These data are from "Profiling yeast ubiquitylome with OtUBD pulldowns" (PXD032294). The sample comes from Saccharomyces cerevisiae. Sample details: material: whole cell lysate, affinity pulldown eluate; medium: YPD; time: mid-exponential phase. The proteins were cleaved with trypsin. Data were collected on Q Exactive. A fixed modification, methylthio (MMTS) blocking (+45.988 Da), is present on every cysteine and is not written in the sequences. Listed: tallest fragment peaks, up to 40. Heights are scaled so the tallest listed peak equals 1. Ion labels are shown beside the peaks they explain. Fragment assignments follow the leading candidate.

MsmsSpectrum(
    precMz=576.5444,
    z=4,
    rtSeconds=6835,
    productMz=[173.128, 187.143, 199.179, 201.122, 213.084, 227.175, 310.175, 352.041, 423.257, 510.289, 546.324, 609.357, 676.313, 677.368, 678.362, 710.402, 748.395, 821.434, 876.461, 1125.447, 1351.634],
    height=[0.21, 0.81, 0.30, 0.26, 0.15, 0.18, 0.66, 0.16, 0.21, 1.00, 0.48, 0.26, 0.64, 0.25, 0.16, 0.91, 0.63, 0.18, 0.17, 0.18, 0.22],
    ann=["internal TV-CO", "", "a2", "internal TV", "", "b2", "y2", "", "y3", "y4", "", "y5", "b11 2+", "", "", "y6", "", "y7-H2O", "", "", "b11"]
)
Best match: ILNEHHLYDTDLETVSLYK
Certainty: 90%
Other possibilities: nothing close
Precursor mass error: +0.2 ppm
Backbone bonds with an ion: 7 of 18
Protein: Histone-lysine N-methyltransferase SET5 (SET5, P38890)
Protein's organism: Saccharomyces cerevisiae